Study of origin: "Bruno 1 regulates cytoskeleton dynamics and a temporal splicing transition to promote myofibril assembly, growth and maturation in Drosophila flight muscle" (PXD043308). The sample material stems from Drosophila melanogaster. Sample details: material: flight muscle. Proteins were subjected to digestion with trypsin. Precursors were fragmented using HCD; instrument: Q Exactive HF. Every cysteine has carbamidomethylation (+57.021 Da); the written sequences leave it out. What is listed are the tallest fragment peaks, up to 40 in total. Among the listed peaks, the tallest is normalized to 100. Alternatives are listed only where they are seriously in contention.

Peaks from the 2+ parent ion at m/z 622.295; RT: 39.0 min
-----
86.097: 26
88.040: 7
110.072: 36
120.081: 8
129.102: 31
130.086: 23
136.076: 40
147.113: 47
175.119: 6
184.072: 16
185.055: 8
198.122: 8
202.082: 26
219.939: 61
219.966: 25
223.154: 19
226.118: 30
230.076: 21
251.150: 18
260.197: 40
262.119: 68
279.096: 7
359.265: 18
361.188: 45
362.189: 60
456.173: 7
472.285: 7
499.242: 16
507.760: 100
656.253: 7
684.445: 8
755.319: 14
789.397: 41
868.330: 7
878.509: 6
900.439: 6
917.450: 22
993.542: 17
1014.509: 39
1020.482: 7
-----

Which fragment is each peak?
y(1)	147.113
y(2)	260.197
y(3)	359.265
y(7)	789.397
y(8)	917.450
y(9)	1014.509
y(9)++	507.760
b(2)	230.076
y(1)-H2O	129.102
y(1)-NH3	130.086
y(9)-NH3++	499.242
a(2)	202.082
internal-PQ-CO	198.122
internal-PQ	226.118
internal-DPQD	456.173
internal-PQDDAE	656.253
immonium L/I	86.097
immonium D	88.040

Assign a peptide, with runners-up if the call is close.
NDPQDDAEVIK (prob. 99%)

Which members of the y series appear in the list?
y1, y2, y3, y7, y8 and y9.

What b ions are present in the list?
b2.